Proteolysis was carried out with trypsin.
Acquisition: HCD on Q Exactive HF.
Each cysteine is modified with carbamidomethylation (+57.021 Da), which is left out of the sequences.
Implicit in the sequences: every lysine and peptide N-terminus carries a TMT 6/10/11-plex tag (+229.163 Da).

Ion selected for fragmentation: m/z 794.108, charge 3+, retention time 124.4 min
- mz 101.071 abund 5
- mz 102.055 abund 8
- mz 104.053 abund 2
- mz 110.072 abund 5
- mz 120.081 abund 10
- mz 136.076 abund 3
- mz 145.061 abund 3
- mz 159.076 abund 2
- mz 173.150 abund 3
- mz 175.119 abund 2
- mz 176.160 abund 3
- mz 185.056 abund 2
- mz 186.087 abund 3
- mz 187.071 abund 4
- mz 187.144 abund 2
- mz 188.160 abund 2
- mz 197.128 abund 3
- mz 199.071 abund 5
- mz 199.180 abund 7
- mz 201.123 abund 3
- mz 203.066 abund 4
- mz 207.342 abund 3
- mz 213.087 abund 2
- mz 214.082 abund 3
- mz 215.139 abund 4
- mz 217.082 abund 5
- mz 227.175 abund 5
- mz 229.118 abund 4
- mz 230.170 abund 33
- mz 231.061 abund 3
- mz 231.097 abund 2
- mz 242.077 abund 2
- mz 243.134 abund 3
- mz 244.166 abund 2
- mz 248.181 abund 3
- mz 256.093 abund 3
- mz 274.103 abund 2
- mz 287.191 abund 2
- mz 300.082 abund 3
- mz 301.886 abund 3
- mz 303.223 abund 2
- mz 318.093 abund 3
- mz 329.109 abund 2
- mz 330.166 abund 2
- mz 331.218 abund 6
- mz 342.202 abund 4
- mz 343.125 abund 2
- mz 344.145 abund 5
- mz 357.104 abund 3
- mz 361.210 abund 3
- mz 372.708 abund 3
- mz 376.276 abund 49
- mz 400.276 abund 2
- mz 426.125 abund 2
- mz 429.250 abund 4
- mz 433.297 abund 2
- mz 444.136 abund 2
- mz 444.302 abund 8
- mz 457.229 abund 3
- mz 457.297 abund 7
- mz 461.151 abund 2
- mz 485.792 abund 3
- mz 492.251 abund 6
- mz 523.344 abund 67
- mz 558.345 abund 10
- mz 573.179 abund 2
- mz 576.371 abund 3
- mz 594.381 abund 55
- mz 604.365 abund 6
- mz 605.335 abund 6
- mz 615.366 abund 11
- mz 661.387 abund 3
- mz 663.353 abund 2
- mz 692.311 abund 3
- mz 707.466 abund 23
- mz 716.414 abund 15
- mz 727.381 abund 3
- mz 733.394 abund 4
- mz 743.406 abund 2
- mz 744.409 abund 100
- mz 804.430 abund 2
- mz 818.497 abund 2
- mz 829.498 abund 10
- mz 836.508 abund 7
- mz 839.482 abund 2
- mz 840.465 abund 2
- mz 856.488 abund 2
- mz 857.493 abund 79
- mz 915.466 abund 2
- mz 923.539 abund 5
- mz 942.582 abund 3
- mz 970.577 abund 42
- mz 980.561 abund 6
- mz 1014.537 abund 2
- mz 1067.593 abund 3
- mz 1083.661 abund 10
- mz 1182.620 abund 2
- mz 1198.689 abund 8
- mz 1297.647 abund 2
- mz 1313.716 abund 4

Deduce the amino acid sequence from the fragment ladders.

Given a precursor m/z of 794.108 and a charge of 3+, the neutral mass equals 2379.302 Da.

The y series goes from the C-terminus, and its starting value is water plus a proton (19.018):
y1 376.276: +357.258 = K(+229.16)
y2 523.344: +147.068 = F
y3 594.381: +71.037 = A
y4 707.466: +113.085 = L/I
y5 836.508: +129.042 = E
y6 923.539: +87.031 = S
y7 980.561: +57.022 = G
y8 1067.593: +87.032 = S
y9 1182.620: +115.027 = D
y10 1297.647: +115.027 = D
From: last y ion; to: whole peptide (MH+); difference: 1082.66 = an unresolved gap

From a start of one proton (1.007), the b ions read from the N-terminal end:
b1 331.218: +330.211 = T with the terminal +229.16
b2 444.302: +113.084 = L/I
b3 558.345: +114.043 = N
b4 615.366: +57.021 = G
b5 744.409: +129.043 = E
b6 857.493: +113.084 = L/I
b7 970.577: +113.084 = L/I
b8 1083.661: +113.084 = L/I
b9 1198.689: +115.028 = D
b10 1313.716: +115.027 = D

Peptide match TLNGEILLDDSGSELAFK; calc. mass 2379.294 Da. These steps cannot tell L from I.

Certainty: very high, 99%
Labelled peaks:
* 102.055 = E immonium
* 120.081 = F immonium
* 145.061 = int SG
* 159.076 = int GE-CO
* 185.056 = int DS-H2O
* 187.071 = int GE
* 199.071 = int SE-H2O
* 199.180 = int IL-CO
* 201.123 = int LD-CO
* 203.066 = int DS
* 215.139 = int EI-CO
* 217.082 = int SE
* 227.175 = int IL
* 229.118 = int LD
* 230.170 = intact tag
* 231.061 = int DD
* 243.134 = int EI
* 256.093 = int GSE-H2O
* 274.103 = int GSE
* 300.082 = int DDS-H2O
* 303.223 = a1
* 318.093 = int DDS
* 330.166 = int SEL
* 331.218 = b1
* 342.202 = int LLD
* 344.145 = int LDD
* 376.276 = y1
* 444.302 = b2
* 457.229 = int LLDD
* 523.344 = y2
* 558.345 = b3
* 576.371 = y3-H2O
* 594.381 = y3
* 615.366 = b4
* 707.466 = y4
* 716.414 = a5
* 727.381 = b5-NH3
* 744.409 = b5
* 818.497 = y5-H2O
* 829.498 = a6
* 836.508 = y5
* 839.482 = b6-H2O
* 840.465 = b6-NH3
* 857.493 = b6
* 923.539 = y6
* 942.582 = a7
* 970.577 = b7
* 980.561 = y7
* 1067.593 = y8
* 1083.661 = b8
* 1182.620 = y9
* 1198.689 = b9
* 1297.647 = y10
* 1313.716 = b10